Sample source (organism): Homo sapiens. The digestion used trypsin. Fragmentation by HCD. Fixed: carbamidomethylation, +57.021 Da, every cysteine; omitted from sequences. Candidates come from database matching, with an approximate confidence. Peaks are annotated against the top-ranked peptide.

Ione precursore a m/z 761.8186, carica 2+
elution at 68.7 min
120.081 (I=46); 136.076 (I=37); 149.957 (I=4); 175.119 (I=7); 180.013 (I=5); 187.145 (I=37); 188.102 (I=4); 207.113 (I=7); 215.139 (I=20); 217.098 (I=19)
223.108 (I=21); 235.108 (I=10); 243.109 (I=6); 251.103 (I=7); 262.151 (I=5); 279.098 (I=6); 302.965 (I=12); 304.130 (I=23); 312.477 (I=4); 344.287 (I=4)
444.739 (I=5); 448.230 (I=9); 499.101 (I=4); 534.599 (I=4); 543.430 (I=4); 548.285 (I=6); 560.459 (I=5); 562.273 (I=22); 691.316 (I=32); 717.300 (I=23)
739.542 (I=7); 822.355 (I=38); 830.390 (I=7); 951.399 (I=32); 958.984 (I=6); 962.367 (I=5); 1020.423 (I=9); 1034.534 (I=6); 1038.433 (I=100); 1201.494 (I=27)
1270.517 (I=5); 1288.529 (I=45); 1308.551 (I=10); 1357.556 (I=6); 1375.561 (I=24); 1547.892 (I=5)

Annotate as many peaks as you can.
immonium F	120.081
immonium Y	136.076
y1	175.119
a2	207.113
b2-H2O	217.098
int. SY-CO	223.108
b2	235.108
int. SY	251.103
y2	262.151
b3-H2O	304.130
y3	448.230
y4	562.273
y5	691.316
y6	822.355
y7	951.399
y8-H2O	1020.423
y8	1038.433
y9	1201.494
y10-H2O	1270.517
y10	1288.529
y11-H2O	1357.556
y11	1375.561

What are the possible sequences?
1. FSSYSQ[Deamidated]MENWSR (0.99)